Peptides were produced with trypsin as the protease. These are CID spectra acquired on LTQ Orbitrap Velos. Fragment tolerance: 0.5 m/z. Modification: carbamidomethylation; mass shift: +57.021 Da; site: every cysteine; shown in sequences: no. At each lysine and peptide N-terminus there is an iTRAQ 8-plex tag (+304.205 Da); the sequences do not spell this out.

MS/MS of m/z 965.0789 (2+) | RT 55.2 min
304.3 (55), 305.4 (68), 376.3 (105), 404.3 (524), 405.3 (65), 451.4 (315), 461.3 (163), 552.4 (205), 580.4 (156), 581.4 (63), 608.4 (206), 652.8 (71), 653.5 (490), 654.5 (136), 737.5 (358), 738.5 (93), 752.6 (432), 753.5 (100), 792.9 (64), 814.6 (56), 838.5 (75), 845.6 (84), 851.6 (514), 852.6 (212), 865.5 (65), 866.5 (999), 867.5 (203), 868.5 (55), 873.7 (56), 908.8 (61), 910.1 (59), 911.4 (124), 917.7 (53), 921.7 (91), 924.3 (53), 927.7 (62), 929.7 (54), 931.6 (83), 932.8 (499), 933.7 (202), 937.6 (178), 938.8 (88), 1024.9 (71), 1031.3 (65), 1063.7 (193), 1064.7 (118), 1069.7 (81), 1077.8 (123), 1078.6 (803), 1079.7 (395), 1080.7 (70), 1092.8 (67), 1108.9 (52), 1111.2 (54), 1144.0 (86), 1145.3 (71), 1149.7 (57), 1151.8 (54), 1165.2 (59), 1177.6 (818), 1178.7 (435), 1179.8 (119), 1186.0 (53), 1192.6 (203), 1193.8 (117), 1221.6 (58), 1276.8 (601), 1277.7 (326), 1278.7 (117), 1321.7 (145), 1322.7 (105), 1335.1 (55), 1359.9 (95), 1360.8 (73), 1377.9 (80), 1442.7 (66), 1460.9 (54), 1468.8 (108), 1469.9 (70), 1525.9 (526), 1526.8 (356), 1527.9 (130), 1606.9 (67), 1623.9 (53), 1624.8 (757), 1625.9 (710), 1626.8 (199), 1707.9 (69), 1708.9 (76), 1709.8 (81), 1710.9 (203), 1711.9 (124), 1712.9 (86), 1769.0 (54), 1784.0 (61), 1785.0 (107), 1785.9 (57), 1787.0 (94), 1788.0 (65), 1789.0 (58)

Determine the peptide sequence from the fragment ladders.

The precursor at m/z 965.0789, charge 2+, has a neutral mass of 1928.143 Da.

Reading the y ions from the C-terminus, with water plus a proton (19.018) as the start:
y1 451.4: +432.4 = K(+304.21)
y2 552.4: +101.0 = T
y3 653.5: +101.1 = T
y4 752.6: +99.1 = V
y5 851.6: +99.0 = V
y7 1063.7: +212.1 = perhaps D + P, or L/I + V (order unknown)
y8 1192.6: +128.9 = E
y9 1321.7: +129.1 = E
y10 1468.8: +147.1 = F
y11 1525.9: +57.1 = G
End of the y ladder to MH+: 403.3 = V with the terminal +304.21

b fragments, read from the N-terminus, starting with one proton (1.007):
b1 404.3: +403.3 = V with the terminal +304.21
b2 461.3: +57.0 = G
b3 608.4: +147.1 = F
b4 737.5: +129.1 = E
b5 866.5: +129.0 = E
b7 1078.6: +212.1 = perhaps D + P, or L/I + V (order unknown)
b8 1177.6: +99.0 = V
b9 1276.8: +99.2 = V
b10 1377.9: +101.1 = T
Taking water and the last b ion from MH+ leaves 533.2 = perhaps K(+304.21) + T (order unknown)

So far the sequence reads VGFEE<gap 212.1>VVTTK, with masses in place of the unread parts.

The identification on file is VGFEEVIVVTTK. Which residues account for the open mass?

VI accounts for the 212.1 gap (calc. 212.152).
The whole peptide comes to 1928.144 Da, against 1928.143 measured.

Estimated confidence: 99%
Fragment assignments:
a1 376.3
b1 404.3
b1 isotope 405.3
y1 451.4
b2 461.3
y2 552.4
a3 580.4
b3 608.4
y3 653.5
y3 isotope 654.5
b4 737.5
b4 isotope 738.5
y4 752.6
y4 isotope 753.5
a5 838.5
y5 851.6
y5 isotope 852.6
b5 866.5
b5 isotope 867.5
a6 937.6
y7 1063.7
y7 isotope 1064.7
b7 1078.6
b7 isotope 1079.7
a8 1149.7
b8 1177.6
b8 isotope 1178.7
y8 1192.6
y8 isotope 1193.8
b9 1276.8
b9 isotope 1277.7
y9 1321.7
y9 isotope 1322.7
b10-18 1359.9
b10 1377.9
b11-18 1460.9
y10 1468.8
y10 isotope 1469.9
y11 1525.9
y11 isotope 1526.8